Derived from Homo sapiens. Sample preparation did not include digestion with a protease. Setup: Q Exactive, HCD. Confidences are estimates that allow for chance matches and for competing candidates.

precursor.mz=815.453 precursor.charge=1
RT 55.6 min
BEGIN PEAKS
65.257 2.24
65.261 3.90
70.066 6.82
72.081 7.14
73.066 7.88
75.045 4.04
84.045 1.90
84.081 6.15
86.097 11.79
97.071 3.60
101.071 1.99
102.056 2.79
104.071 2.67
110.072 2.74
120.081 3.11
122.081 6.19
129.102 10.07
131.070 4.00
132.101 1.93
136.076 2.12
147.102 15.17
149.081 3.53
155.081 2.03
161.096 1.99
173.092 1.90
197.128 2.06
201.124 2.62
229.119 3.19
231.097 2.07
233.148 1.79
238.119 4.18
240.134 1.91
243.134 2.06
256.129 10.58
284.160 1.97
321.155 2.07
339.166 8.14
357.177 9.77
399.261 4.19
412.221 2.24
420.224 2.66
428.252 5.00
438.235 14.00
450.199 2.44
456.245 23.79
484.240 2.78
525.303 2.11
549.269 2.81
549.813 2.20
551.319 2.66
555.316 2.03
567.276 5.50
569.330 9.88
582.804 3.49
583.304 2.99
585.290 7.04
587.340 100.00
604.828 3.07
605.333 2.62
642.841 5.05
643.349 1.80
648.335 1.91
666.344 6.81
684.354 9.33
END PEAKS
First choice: LDQVEVL
ID confidence: 0.80
Observed mass: 814.446 Da
Fragment annotation:
BEGIN PEAKS
65.257 2.24 [?]
65.261 3.90 [?]
70.066 6.82 [?]
72.081 7.14 [Imm-V]
73.066 7.88 [?]
75.045 4.04 [?]
84.045 1.90 [Imm-E-H2O]
84.081 6.15 [?]
86.097 11.79 [Imm-L/I]
97.071 3.60 [?]
101.071 1.99 [Imm-Q]
102.056 2.79 [Imm-E]
104.071 2.67 [?]
110.072 2.74 [?]
120.081 3.11 [?]
122.081 6.19 [?]
129.102 10.07 [?]
131.070 4.00 [?]
132.101 1.93 [y1]
136.076 2.12 [?]
147.102 15.17 [?]
149.081 3.53 [?]
155.081 2.03 [?]
161.096 1.99 [?]
173.092 1.90 [?]
197.128 2.06 [?]
201.124 2.62 [a2]
229.119 3.19 [b2]
231.097 2.07 [?]
233.148 1.79 [?]
238.119 4.18 [?]
240.134 1.91 [?]
243.134 2.06 [?]
256.129 10.58 [?]
284.160 1.97 [?]
321.155 2.07 [?]
339.166 8.14 [?]
357.177 9.77 [b3]
399.261 4.19 [?]
412.221 2.24 [?]
420.224 2.66 [?]
428.252 5.00 [a4]
438.235 14.00 [b4-H2O]
450.199 2.44 [?]
456.245 23.79 [b4]
484.240 2.78 [?]
525.303 2.11 [?]
549.269 2.81 [?]
549.813 2.20 [?]
551.319 2.66 [?]
555.316 2.03 [?]
567.276 5.50 [b5-H2O]
569.330 9.88 [y5-H2O]
582.804 3.49 [?]
583.304 2.99 [?]
585.290 7.04 [b5]
587.340 100.00 [y5]
604.828 3.07 [?]
605.333 2.62 [?]
642.841 5.05 [?]
643.349 1.80 [?]
648.335 1.91 [?]
666.344 6.81 [b6-H2O]
684.354 9.33 [b6]
END PEAKS